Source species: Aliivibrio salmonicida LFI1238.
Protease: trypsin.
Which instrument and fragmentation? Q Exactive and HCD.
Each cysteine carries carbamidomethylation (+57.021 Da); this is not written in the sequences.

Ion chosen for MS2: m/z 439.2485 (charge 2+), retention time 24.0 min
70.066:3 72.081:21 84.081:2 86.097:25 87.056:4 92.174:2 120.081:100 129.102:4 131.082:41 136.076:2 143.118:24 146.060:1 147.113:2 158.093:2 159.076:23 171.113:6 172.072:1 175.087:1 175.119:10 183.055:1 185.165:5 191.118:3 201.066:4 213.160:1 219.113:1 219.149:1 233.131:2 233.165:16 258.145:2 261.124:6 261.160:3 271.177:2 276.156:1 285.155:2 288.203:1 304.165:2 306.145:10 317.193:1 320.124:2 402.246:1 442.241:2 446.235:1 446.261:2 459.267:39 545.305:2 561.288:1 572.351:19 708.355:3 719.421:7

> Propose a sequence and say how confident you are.
SAFLGNIR
Chance of being right: 0.99
Other candidates: n/a

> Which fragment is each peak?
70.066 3 ?
72.081 21 ?
84.081 2 ?
86.097 25 immonium L/I
87.056 4 immonium N
92.174 2 ?
120.081 100 immonium F
129.102 4 ?
131.082 41 a2
136.076 2 ?
143.118 24 internal-LG-CO
146.060 1 ?
147.113 2 ?
158.093 2 y1-NH3
159.076 23 b2
171.113 6 internal-LG
172.072 1 internal-GN
175.087 1 ?
175.119 10 y1
183.055 1 ?
185.165 5 ?
191.118 3 internal-AF-CO
201.066 4 ?
213.160 1 ?
219.113 1 internal-AF
219.149 1 ?
233.131 2 ?
233.165 16 internal-FL-CO
258.145 2 ?
261.124 6 ?
261.160 3 internal-FL
271.177 2 y2-NH3
276.156 1 ?
285.155 2 internal-LGN
288.203 1 y2
304.165 2 ?
306.145 10 b3
317.193 1 ?
320.124 2 ?
402.246 1 y3
442.241 2 y4-NH3
446.235 1 ?
446.261 2 ?
459.267 39 y4
545.305 2 ?
561.288 1 ?
572.351 19 y5
708.355 3 ?
719.421 7 y6